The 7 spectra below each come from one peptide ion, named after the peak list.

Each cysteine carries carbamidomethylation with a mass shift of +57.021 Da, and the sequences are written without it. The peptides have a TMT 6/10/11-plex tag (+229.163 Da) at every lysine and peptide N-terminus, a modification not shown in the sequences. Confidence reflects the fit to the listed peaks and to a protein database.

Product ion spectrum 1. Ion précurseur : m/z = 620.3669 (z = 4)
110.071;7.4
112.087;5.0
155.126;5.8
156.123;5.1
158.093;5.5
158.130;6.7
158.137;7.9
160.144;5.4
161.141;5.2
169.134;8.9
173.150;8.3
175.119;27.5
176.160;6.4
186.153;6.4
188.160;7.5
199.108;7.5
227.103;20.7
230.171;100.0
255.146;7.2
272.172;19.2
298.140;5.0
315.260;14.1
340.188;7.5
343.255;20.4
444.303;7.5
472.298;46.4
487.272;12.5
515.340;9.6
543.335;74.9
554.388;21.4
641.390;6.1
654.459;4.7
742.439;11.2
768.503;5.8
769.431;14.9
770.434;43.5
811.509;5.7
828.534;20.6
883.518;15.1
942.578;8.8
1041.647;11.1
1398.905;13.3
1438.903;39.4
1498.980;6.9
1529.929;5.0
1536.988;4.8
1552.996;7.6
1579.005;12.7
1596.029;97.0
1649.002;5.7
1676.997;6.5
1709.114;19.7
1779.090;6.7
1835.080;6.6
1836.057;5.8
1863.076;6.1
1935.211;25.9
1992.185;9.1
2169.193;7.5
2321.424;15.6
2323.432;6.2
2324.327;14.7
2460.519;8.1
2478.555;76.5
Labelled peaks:
* 175.12 = y1
* 1992.19 = y12
* 487.27 = b3
* 1529.93 = b8
* 1677.00 = b9
* 1863.08 = b10
* 158.09 = y1-NH3
* 1649.00 = a9
* 1835.08 = a10
* 112.09 = imm. R-NH3
* 230.17 = tag ion
Assignment: AADAKEKQFWVTQLR (90%)
Mass error: +0.9 ppm; Intensity explained: 18%; Observed mass: 2477.438 Da

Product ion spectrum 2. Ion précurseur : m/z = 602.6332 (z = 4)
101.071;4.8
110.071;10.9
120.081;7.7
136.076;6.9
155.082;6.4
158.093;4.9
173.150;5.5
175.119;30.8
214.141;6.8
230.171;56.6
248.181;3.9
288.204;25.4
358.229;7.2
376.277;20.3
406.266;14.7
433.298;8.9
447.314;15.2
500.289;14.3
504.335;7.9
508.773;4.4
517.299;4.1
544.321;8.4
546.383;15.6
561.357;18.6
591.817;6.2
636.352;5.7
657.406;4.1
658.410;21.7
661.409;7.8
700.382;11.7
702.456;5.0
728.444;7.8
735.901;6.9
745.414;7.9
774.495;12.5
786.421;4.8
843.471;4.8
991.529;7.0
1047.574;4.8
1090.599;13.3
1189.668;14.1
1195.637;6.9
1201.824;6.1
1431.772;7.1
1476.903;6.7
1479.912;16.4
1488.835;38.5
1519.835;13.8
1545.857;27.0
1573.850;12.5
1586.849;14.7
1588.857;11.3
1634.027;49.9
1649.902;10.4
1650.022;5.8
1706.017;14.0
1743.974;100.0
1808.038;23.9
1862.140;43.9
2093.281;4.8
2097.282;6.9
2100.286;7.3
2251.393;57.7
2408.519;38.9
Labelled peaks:
* 376.28 = y1
* 447.31 = y2
* 546.38 = y3
* 661.41 = y4
* 774.50 = y5
* 358.23 = b1
* 1634.03 = b8
* 1862.14 = b10
* 101.07 = imm. Q
* 136.08 = imm. Y
* 230.17 = tag ion
Assignment: QAVKKLYDIDVAK (99%)
Mass error: +0.6 ppm; Intensity explained: 25%; Observed mass: 2406.504 Da

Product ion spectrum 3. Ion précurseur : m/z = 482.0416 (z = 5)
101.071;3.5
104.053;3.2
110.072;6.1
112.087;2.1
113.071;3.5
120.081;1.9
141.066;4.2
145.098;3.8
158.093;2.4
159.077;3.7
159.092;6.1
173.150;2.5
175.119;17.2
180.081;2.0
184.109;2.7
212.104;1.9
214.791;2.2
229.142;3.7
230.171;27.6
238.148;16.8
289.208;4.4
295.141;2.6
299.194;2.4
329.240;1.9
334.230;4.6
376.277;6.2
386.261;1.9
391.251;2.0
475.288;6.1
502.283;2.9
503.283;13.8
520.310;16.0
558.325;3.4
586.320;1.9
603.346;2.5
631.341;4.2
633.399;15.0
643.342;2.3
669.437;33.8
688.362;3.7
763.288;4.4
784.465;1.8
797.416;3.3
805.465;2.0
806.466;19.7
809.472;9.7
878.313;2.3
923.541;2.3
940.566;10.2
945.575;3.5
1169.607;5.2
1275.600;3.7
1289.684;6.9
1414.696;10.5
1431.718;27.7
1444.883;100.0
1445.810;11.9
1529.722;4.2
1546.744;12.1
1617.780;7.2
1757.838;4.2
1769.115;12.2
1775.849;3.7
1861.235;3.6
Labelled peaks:
* 175.12 = y1
* 669.44 = y3
* 784.47 = y4
* 940.57 = y5
* 1431.72 = y10
* 1546.74 = y11
* 1617.78 = y12
* 1775.85 = y14
* 503.28 = b2
* 631.34 = b3
* 688.36 = b4
* 158.09 = y1-NH3
* 923.54 = y5-NH3
* 1169.61 = y7-NH3
* 1414.70 = y10-NH3
* 1529.72 = y11-NH3
* 1757.84 = y14-H2O
* 289.21 = a1
* 475.29 = a2
* 603.35 = a3
* 101.07 = imm. Q
* 104.05 = imm. M
* 110.07 = imm. H
* 112.09 = imm. R-NH3
* 159.09 = imm. W
* 230.17 = tag ion
Assignment: SWQGTADGGMMDRDHKR (99%)
Mass error: -0.8 ppm; Intensity explained: 43%; Observed mass: 2405.172 Da

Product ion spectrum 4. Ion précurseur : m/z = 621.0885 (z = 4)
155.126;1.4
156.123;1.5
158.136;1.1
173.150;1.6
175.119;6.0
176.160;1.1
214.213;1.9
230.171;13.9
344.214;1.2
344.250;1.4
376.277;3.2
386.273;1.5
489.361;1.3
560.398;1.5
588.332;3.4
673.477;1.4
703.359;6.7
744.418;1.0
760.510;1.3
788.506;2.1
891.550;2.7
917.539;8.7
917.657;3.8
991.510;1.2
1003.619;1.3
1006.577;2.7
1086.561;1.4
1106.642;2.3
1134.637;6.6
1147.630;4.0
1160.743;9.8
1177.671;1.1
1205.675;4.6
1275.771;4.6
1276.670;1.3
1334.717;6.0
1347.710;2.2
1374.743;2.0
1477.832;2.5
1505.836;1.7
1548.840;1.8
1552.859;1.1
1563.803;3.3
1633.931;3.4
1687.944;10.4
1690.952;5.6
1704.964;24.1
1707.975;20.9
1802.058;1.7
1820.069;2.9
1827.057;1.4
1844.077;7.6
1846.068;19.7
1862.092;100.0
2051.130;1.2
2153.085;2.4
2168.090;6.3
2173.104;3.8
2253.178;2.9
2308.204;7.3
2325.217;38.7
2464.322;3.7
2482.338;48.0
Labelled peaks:
* 175.12 = y1
* 917.54 = y6
* 1147.63 = y8
* 1276.67 = y9
* 1347.71 = y10
* 344.21 = b1
* 788.51 = b3
* 1006.58 = b5
* 1134.64 = b6
* 1205.68 = b7
* 1334.72 = b8
* 673.48 = a2
* 760.51 = a3
* 1106.64 = a6
* 230.17 = tag ion
Assignment: NKSMSQAETEGAKQER (90%)
Mass error: -0.5 ppm; Intensity explained: 15%; Observed mass: 2480.325 Da

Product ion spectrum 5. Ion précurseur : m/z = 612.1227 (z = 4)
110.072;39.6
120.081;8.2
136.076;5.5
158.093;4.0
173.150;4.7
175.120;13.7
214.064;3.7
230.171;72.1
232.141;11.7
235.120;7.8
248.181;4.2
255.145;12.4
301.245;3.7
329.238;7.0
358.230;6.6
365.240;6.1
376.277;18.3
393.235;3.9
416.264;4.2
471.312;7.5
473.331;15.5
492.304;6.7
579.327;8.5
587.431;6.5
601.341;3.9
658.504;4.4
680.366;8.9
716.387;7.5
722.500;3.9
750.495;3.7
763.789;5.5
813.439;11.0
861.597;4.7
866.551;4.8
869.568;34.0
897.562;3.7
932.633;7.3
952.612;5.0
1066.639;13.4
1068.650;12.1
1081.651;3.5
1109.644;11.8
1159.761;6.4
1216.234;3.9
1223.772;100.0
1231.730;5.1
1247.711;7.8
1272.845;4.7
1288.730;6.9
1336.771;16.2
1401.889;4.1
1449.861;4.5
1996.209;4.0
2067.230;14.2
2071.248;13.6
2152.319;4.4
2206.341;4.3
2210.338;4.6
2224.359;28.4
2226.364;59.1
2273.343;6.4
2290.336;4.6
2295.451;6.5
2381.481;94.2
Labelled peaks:
* 376.28 = y1
* 861.60 = y3
* 932.63 = y4
* 1159.76 = y6
* 1272.85 = y7
* 1401.89 = y8
* 393.24 = b1
* 750.50 = b2
* 897.56 = b3
* 1109.64 = b5-CH4SO
* 1336.77 = b7-CH4SO
* 1449.86 = b8-CH4SO
* 365.24 = a1
* 722.50 = a2
* 869.57 = a3
* 120.08 = imm. F
* 136.08 = imm. Y
* 230.17 = tag ion
Assignment: YKFM[+15.9949]ELNLAQKK (90%)
Mass error: -0.8 ppm; Intensity explained: 26%; Observed mass: 2444.462 Da

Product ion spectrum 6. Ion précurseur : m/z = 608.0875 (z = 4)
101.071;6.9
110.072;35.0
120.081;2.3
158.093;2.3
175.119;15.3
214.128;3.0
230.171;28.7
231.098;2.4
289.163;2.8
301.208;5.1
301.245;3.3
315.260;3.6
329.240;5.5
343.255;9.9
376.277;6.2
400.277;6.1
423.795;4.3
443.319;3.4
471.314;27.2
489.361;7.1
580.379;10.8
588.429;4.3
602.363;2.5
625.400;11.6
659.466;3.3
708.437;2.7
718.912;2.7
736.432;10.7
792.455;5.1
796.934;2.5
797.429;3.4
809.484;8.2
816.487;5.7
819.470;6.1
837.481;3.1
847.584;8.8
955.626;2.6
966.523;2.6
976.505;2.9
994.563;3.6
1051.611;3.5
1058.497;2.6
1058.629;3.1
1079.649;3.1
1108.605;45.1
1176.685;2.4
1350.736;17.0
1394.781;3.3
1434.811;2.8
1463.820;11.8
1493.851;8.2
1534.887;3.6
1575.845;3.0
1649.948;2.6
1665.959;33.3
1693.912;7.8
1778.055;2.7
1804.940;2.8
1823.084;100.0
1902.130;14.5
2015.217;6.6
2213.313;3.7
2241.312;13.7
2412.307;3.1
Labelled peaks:
* 175.12 = y1
* 809.48 = y4
* 1051.61 = y6
* 1350.74 = y9
* 1463.82 = y10
* 796.93 = y11^2
* 1693.91 = y12
* 343.26 = b1
* 471.31 = b2
* 736.43 = b4
* 837.48 = b5
* 966.52 = b6
* 158.09 = y1-NH3
* 792.46 = y4-NH3
* 1575.85 = y11-NH3
* 1804.94 = y13-NH3
* 819.47 = b5-H2O
* 315.26 = a1
* 443.32 = a2
* 580.38 = a3
* 708.44 = a4
* 101.07 = imm. Q
* 110.07 = imm. H
* 230.17 = tag ion
* 797.43 = y11^2 isotope
Assignment: LQHQTELGNQLEYNKR (99%)
Mass error: -0.8 ppm; Intensity explained: 40%; Observed mass: 2428.321 Da

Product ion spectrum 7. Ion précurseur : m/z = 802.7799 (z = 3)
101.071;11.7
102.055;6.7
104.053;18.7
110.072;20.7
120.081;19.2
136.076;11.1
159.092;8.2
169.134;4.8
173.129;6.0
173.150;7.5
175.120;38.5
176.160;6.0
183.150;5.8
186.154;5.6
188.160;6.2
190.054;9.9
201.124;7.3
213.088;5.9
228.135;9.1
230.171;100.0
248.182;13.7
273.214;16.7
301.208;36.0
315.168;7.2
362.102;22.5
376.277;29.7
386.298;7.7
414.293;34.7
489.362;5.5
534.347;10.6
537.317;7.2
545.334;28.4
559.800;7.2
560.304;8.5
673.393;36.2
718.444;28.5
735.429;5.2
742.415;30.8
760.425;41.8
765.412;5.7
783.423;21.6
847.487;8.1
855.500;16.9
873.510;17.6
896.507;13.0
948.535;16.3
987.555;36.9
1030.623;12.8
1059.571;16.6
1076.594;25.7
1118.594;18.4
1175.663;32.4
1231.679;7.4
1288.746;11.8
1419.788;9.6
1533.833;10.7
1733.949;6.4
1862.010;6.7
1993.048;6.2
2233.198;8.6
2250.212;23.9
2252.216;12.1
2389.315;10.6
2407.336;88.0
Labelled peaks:
* 175.12 = y1
* 718.44 = y4
* 847.49 = y5
* 948.54 = y6
* 1076.59 = y7
* 1175.66 = y8
* 1288.75 = y9
* 1419.79 = y10
* 1533.83 = y11
* 1733.95 = y13
* 1862.01 = y14
* 1993.05 = y15
* 301.21 = b1
* 414.29 = b2
* 545.33 = b3
* 673.39 = b4
* 760.43 = b5
* 873.51 = b6
* 987.56 = b7
* 1118.59 = b8
* 1231.68 = b9
* 1059.57 = y7-NH3
* 742.42 = b5-H2O
* 855.50 = b6-H2O
* 273.21 = a1
* 386.30 = a2
* 173.13 = internal-SL-CO
* 201.12 = internal-SL
* 228.14 = internal-LN
* 315.17 = internal-SLN
* 101.07 = imm. Q
* 102.06 = imm. E
* 104.05 = imm. M
* 230.17 = tag ion
Assignment: ALMQSLNMLVQTEGKER (99%)
Mass error: +0.1 ppm; Intensity explained: 63%; Observed mass: 2405.318 Da

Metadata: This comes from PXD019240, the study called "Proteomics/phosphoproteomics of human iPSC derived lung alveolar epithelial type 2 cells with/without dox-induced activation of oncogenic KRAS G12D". Organism(s): Homo sapiens. Human iPSC-derived alveolar epithelial type 2 cells (iAEC2s) engineered with a doxycycline-inducible oncogenic KRAS G12D cassette were used to model the earliest events of lung adenocarcinoma initiation. Dox-exposed and vehicle-exposed cells were compared by TMT-labelled deep proteomics and phosphoproteomics; all eight samples were pooled in one TMT set, so every run holds both conditions. Proteolysis was carried out with trypsin. The mass spectrometer used for acquisition was Q Exactive HF-X. These are deconvoluted peaks, so an ion of higher charge, the precursor included, can appear at its 1+ m/z.